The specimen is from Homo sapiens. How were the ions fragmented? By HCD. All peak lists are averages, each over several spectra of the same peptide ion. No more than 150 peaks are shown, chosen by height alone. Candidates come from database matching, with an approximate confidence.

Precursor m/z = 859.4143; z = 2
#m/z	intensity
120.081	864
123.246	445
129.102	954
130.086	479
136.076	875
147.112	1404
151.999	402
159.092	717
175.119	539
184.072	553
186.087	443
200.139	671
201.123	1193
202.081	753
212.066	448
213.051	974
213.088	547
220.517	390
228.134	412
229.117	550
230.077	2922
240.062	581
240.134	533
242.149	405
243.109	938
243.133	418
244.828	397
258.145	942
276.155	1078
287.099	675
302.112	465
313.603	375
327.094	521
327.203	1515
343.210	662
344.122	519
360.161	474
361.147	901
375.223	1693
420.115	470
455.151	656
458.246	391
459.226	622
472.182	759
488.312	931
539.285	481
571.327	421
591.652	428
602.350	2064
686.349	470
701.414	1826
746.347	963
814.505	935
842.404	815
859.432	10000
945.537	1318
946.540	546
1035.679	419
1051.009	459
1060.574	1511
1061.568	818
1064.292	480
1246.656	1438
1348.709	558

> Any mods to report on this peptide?
No modifications to list.

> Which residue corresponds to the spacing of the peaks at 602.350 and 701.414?
The separation is 99.064, consistent with valine (V) at residue mass 99.068.

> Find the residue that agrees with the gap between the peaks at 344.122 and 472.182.
A difference of 128.060 is observed; it matches glutamine (Q), residue mass 128.059.

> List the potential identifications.
NDGGQWDMLVNIVEK - very high

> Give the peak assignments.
{"147.112": "y1", "276.155": "y2", "375.223": "y3", "488.312": "y4", "602.350": "y5", "701.414": "y6", "814.505": "y7", "945.537": "y8", "1060.574": "y9", "1246.656": "y10", "230.077": "b2", "287.099": "b3", "344.122": "b4", "472.182": "b5", "129.102": "y1-18", "130.086": "y1-17", "258.145": "y2-18", "212.066": "b2-18", "213.051": "b2-17", "327.094": "b4-17", "455.151": "b5-17", "202.081": "a2", "186.087": "int GQ", "200.139": "int NI-28", "201.123": "int VE-28", "228.134": "int NI", "229.117": "int VE", "243.109": "int GGQ", "302.112": "int WD", "327.203": "int LVN", "360.161": "int DML", "458.246": "int MLVN", "459.226": "int DMLV", "159.092": "W immonium", "946.540": "y8 M+1", "1061.568": "y9 M+1"}

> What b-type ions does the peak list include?
b2, b3, b4 and b5.